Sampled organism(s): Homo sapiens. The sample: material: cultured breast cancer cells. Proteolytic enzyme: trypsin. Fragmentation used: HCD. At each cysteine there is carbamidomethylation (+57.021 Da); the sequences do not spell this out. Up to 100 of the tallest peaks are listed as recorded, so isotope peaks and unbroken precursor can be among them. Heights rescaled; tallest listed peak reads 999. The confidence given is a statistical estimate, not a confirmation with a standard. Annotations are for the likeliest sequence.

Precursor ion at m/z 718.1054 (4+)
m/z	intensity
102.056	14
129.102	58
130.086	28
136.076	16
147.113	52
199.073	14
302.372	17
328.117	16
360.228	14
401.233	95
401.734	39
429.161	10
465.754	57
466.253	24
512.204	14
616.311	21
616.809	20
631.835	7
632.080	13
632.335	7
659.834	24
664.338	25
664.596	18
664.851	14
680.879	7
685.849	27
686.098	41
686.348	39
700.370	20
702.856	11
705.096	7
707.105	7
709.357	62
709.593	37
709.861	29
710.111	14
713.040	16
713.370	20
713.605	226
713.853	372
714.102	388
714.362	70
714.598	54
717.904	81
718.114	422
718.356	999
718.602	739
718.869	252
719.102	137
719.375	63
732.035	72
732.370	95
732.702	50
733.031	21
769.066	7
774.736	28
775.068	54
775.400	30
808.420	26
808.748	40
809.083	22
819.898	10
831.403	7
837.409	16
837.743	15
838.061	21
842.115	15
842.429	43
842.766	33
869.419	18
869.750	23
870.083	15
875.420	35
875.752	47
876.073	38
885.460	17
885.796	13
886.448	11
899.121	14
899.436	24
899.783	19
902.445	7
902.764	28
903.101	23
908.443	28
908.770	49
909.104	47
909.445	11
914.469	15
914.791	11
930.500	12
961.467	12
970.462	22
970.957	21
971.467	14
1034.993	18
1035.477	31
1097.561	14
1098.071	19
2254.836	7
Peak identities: [(147.113, "y1 +K"), (360.228, "y3 +NV"), (401.233, "y7(2+)"), (930.500, "y8 +E"), (465.754, "y8(2+)"), (616.311, "y10(2+) +WD"), (808.420, "y13(2+) +IRD"), (713.040, "y18(3+)"), (1097.561, "y19(2+) +G"), (732.035, "y19(3+)"), (774.736, "y20(3+) +K"), (842.115, "y22(3+) +TT"), (631.835, "y22(4+)"), (685.849, "y24(4+) +SE"), (819.898, "b15(2+)"), (970.462, "b17(2+) +WD"), (1034.993, "b18(2+) +E"), (837.409, "b22(3+)"), (875.420, "b23(3+) +N"), (908.443, "b24(3+) +V"), (129.102, "y1-18"), (130.086, "y1-17"), (199.073, "b2-18"), (328.117, "b3-18"), (429.161, "b4-18"), (961.467, "b17-18(2+)"), (102.056, "a1"), (713.605, "p-18(4+)"), (713.853, "p-17(4+)"), (718.114, "p(4+)"), (136.076, "Y immonium"), (401.734, "y7(2+) iso1"), (466.253, "y8(2+) iso1"), (616.809, "y10(2+) iso1"), (632.080, "y22(4+) iso1"), (632.335, "y22(4+) iso2"), (686.098, "y24(4+) iso1"), (686.348, "y24(4+) iso2"), (713.370, "y18(3+) iso1"), (714.102, "p-17(4+) iso1"), (732.370, "y19(3+) iso1"), (732.702, "y19(3+) iso2"), (733.031, "y19(3+) iso3"), (775.068, "y20(3+) iso1"), (775.400, "y20(3+) iso2"), (837.743, "b22(3+) iso1"), (875.752, "b23(3+) iso1"), (908.770, "b24(3+) iso1"), (909.104, "b24(3+) iso2"), (909.445, "b24(3+) iso3"), (970.957, "b17(2+) iso1"), (971.467, "b17(2+) iso2"), (1098.071, "y19(2+) iso1")]
Putative peptide: ESETTKGAYSLSIRDWDEIRGDNVK
Assignment confidence: near certain, 99%
Modifications: none
Calculated mass: 2868.3890 Da
Precursor mass error: +1.2 ppm
Cleavages seen: 12 of 24
Species: Homo sapiens
Measured neutral mass: 2868.392 Da